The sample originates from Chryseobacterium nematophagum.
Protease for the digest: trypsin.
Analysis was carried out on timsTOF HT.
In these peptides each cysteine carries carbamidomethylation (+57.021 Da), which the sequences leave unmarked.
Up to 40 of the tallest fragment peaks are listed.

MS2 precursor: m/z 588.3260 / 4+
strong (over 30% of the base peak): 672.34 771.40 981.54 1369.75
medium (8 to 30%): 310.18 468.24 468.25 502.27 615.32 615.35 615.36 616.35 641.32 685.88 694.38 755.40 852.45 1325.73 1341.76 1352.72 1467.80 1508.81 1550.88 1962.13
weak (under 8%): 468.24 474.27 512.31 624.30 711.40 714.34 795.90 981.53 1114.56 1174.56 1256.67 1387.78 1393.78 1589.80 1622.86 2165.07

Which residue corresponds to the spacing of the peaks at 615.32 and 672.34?
The gap is 57.02, which matches glycine (G), residue mass 57.02.

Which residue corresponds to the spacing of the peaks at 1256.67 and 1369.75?
For a gap of 113.08, the match is leucine or isoleucine (L/I), with residue mass 113.08.

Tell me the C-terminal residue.
Lysine (K).

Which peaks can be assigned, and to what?
310.18 (y2 +YK) | 468.24 (y4 +GT) | 615.32 (y5 +F) | 672.34 (y6 +G) | 771.40 (y7 +V) | 981.54 (y9 +PL) | 1393.78 (y13) | 1508.81 (y14 +D) | 1622.86 (y15 +N) | 1962.13 (y18 +LIL) | 502.27 (b4) | 615.36 (b5 +I) | 1256.67 (b11) | 1369.75 (b12 +I) | 711.40 (b6-NH3) | 1352.72 (b12-NH3) | 474.27 (a4) | 1341.76 (a12)

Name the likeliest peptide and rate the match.
MKELILNDGNKIPLVGFGTYK
Conf.: confident, 99%

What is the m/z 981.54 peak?
At m/z 981.54 the ion is y9, which denotes the last 9 residues (PLVGFGTYK), charge 1+.

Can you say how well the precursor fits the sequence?
-0.7 ppm, based on a calculated m/z of 588.3264.

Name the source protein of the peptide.
Aldo/keto reductase (D1632_09640, A0A3M7LCY4), residues 1 to 21 (not unique: other genes encoding it, 1).